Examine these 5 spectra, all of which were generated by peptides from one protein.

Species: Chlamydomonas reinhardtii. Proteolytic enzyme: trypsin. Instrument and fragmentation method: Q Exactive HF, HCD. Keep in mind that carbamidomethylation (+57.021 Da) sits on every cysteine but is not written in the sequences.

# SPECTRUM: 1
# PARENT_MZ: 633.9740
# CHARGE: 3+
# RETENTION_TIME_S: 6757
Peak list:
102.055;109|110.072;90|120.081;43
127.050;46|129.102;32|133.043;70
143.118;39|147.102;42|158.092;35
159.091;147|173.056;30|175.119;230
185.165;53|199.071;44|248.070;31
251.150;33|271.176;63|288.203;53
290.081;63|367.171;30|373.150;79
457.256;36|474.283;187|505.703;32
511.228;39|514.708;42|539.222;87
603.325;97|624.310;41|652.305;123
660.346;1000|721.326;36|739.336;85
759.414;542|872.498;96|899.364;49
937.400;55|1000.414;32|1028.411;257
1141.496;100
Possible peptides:
- GDTQHLSCELVGEWLR - near certain
Annotation: y1+ +R at 175.119 | y2+ +L at 288.203 | y3+ +W at 474.283 | y4+ +E at 603.325 | y5+ +G at 660.346 | y6+ +V at 759.414 | y7+ +L at 872.498 | b2+ +GD at 173.056 | b5+ +TQH at 539.222 | b6+ +L at 652.305 | b7+ +S at 739.336 | b8+ +C at 899.364 | b9+ +E at 1028.411 | b9++ at 514.708 | b10+ +L at 1141.496 | y1-NH3+ at 158.092 | y2-NH3+ at 271.176 | y3-NH3+ at 457.256 | b7-H2O+ at 721.326 | b9-H2O++ at 505.703 | a5+ at 511.228 | a6+ at 624.310 | a9+ at 1000.414 | internal SC at 248.070 | internal HL at 251.150 | internal CE at 290.081 | internal TQH at 367.171 | internal GEW at 373.150 | immonium E at 102.055 | immonium H at 110.072 | immonium C(cam) at 133.043 | immonium W at 159.091

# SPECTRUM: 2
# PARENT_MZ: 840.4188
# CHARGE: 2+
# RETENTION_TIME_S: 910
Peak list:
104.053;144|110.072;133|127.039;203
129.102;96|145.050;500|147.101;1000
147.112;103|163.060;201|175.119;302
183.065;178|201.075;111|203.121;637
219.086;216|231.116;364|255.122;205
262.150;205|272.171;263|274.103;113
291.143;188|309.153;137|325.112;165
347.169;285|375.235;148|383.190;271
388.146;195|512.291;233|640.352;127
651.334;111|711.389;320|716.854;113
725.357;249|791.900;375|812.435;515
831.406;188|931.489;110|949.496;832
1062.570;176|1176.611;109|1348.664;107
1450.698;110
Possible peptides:
- MVTGDNIHTAQHISR - near certain
Annotation: y1+ +R at 175.119 | y2+ +S at 262.150 | y3+ +I at 375.235 | y4+ +H at 512.291 | y5+ +Q at 640.352 | y6+ +A at 711.389 | y7+ +T at 812.435 | y8+ +H at 949.496 | y9+ +I at 1062.570 | y10+ +N at 1176.611 | y12+ +GD at 1348.664 | y13++ +T at 725.357 | b2+ +MV at 231.116 | y8-H2O+ at 931.489 | y13-NH3++ at 716.854 | a2+ at 203.121 | precursor-H2O++ at 831.406 | internal TGD at 274.103 | internal TGDN at 388.146 | immonium M at 104.053 | immonium H at 110.072

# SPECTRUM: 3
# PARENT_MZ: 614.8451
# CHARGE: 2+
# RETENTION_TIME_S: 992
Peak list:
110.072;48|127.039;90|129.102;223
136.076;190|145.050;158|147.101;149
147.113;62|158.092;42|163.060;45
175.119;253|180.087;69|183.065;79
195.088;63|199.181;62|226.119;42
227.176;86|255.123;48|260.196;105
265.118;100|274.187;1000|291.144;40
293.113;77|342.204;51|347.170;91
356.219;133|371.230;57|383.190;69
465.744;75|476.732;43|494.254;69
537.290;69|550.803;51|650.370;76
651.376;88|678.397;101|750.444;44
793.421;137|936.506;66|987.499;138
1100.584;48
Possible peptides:
- KLGHDYVQLR - near certain
Annotation: y1+ +R at 175.119 | y5+ at 678.397 | y6+ +D at 793.421 | y7++ +H at 465.744 | y8+ +G at 987.499 | y8++ at 494.254 | y9+ +L at 1100.584 | y1-NH3+ at 158.092 | immonium H at 110.072 | immonium Y at 136.076

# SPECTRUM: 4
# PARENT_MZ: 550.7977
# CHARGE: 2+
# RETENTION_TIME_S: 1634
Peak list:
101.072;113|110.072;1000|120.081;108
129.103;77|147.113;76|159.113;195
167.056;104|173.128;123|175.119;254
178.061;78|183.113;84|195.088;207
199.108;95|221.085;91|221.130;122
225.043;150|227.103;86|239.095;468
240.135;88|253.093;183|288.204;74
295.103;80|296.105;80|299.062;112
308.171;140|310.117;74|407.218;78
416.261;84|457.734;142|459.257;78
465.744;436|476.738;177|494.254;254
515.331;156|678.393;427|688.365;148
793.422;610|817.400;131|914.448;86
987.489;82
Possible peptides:
- LGHDYVQLR - near certain
Annotation: y1+ +R at 175.119 | y2+ +L at 288.204 | y3+ +Q at 416.261 | y4+ +V at 515.331 | y5+ +Y at 678.393 | y6+ +D at 793.422 | y7++ +H at 465.744 | y8++ +G at 494.254 | b3+ +LGH at 308.171 | internal GH at 195.088 | internal HD at 253.093 | internal GHD at 310.117 | immonium Q at 101.072 | immonium H at 110.072

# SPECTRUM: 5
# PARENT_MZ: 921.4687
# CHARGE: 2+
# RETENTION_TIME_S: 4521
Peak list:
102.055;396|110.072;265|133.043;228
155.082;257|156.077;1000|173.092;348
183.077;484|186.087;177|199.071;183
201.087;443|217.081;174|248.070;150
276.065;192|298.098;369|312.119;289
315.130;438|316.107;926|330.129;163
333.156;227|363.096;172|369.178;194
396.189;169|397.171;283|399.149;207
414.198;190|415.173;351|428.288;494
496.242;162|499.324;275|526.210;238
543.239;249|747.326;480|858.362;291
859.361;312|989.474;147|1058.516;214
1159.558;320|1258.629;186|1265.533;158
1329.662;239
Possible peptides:
- QGEVVAVTGDGTNDAPALK - near certain
Annotation: y4+ at 428.288 | y5+ +A at 499.324 | y11+ at 1058.516 | y12+ +T at 1159.558 | y13+ +V at 1258.629 | y14+ +A at 1329.662 | b2+ +QG at 186.087 | b3+ +E at 315.130 | b4+ +V at 414.198 | b4-H2O+ at 396.189 | b4-NH3+ at 397.171 | b5-NH3+ at 496.242 | immonium E at 102.055

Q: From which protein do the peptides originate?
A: Calcium-transporting ATPase (CHLRE_02g145100v5, A0A2K3E3U6).

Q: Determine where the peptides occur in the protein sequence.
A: KLGHDYVQLR (454-463), LGHDYVQLR (455-463), MVTGDNIHTAQHISR (607-621), QGEVVAVTGDGTNDAPALK (674-692), GDTQHLSCELVGEWLR (885-900).

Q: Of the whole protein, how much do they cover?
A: The sequence coverage is 60 of 1184 residues, equal to 5%.